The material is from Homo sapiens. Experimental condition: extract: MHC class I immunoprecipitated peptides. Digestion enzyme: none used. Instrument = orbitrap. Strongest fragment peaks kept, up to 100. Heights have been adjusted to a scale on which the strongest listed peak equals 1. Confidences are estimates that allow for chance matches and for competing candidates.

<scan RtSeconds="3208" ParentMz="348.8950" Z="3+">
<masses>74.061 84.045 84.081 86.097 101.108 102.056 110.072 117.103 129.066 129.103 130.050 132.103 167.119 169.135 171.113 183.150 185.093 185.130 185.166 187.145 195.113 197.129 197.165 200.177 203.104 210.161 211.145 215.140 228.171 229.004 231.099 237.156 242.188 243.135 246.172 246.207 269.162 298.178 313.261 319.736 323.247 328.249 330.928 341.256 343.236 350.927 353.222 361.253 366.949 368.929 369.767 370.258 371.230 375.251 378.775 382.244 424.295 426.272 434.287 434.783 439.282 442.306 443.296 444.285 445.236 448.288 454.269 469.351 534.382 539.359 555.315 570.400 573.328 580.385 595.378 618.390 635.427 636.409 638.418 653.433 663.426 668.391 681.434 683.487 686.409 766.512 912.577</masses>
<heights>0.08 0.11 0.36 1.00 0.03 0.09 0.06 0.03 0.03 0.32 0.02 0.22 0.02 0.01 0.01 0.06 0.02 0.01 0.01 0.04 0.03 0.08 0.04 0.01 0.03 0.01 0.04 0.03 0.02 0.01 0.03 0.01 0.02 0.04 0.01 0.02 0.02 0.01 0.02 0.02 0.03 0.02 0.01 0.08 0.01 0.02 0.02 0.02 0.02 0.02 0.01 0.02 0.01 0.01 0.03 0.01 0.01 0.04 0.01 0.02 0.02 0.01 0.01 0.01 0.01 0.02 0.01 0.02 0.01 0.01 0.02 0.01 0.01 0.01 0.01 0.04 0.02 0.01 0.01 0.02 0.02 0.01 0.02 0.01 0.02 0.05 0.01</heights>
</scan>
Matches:
#1 KVIKTLTEI (secure, 99%)
Formula: C48H89N11O14 | Calculated monoisotopic mass: 1043.6590 Da | Species: Homo sapiens
Labelled peaks: 132.103 y1 | 228.171 b2 | 341.256 b3 | 469.351 b4 | 570.400 b5 | 683.487 b6 | 243.135 y2-H2O | 686.409 y6-H2O | 210.161 b2-H2O | 211.145 b2-NH3 | 323.247 b3-H2O | 448.288 b8-H2O(2+) | 101.108 a1 | 200.177 a2 | 313.261 a3 | 187.145 internal-TL-CO | 197.129 internal-TL-H2O | 203.104 internal-TE-CO | 215.140 internal-TL | 231.099 internal-TE | 242.188 internal-IK | 343.236 internal-IKT | 442.306 internal-VIKT | 444.285 internal-KTLT | 74.061 imm T | 84.045 imm E-H2O | 84.081 imm K-NH3 | 86.097 imm L/I | 102.056 imm E